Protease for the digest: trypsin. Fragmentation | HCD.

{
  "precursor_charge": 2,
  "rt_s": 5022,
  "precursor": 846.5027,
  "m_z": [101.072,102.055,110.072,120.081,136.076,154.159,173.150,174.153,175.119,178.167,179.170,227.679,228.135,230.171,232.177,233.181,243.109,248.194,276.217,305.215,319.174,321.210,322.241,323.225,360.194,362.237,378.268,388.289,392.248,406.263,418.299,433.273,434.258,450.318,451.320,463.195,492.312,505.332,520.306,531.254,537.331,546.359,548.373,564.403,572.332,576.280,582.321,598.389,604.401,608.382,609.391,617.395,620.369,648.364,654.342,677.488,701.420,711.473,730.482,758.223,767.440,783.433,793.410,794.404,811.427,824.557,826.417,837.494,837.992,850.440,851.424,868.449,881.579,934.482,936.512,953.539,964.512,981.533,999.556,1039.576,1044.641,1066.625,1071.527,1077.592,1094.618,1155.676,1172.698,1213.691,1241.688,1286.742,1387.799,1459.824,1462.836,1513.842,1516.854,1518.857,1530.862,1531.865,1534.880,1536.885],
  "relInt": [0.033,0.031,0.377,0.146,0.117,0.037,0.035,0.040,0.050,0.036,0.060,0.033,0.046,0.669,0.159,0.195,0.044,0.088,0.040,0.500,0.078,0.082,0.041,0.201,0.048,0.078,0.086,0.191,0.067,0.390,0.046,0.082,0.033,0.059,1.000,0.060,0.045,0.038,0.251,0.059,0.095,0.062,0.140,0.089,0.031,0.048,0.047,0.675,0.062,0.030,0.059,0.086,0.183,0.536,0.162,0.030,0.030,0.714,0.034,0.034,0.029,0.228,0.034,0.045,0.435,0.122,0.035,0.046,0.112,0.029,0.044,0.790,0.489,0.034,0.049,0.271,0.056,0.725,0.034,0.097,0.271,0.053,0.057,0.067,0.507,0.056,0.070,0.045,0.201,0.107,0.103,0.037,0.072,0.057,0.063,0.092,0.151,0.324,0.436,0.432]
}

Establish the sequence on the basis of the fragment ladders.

The precursor sits at m/z 846.5027 with charge 2+, so the neutral mass is 1690.991 Da.

y series, reading in from the C-terminus, initial value water plus a proton (19.018):
y1 451.320: +432.302 = K(+304.21)
y2 598.389: +147.069 = F
y3 711.473: +113.084 = L/I
y4 824.557: +113.084 = L/I
y5 881.579: +57.022 = G
y6 1044.641: +163.062 = Y
y7 1172.698: +128.057 = Q
y8 1286.742: +114.044 = N
MH+ minus the last y ion: 405.26 = T with the terminal +304.21

From a start of one proton (1.007), the b ions read from the N-terminal end:
b1 406.263: +405.256 = T with the terminal +304.21
b2 520.306: +114.043 = N
b3 648.364: +128.058 = Q
b4 811.427: +163.063 = Y
b5 868.449: +57.022 = G
b6 981.533: +113.084 = L/I
b7 1094.618: +113.085 = L/I
b8 1241.688: +147.070 = F
The whole peptide (MH+ - H2O) lies 432.30 above the last b ion, matching K(+304.21)

Peptide matched to the spectrum: [TMTpro]-TNQYGILFK[TMTpro], computed mass 1690.990 Da. The steps do not tell L from I, so the letters chosen there are not shown by the ladders.

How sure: 99%
Peak assignments:
imm Q: 101.072
imm F: 120.081
imm Y: 136.076
NQ internal: 243.109
intact tag: 305.215
a1: 378.268
b1: 406.263
y1: 451.320
NQYG internal: 463.195
a2: 492.312
b2: 520.306
y2: 598.389
a3: 620.369
b3: 648.364
y3: 711.473
a4: 783.433
b4-H2O: 793.410
b4-NH3: 794.404
b4: 811.427
y4: 824.557
parent-H2O 2+: 837.494
parent-NH3 2+: 837.992
b5-H2O: 850.440
b5-NH3: 851.424
b5: 868.449
y5: 881.579
a6: 953.539
b6-NH3: 964.512
b6: 981.533
y6: 1044.641
a7: 1066.625
b7-NH3: 1077.592
b7: 1094.618
y7-NH3: 1155.676
y7: 1172.698
a8: 1213.691
b8: 1241.688
y8: 1286.742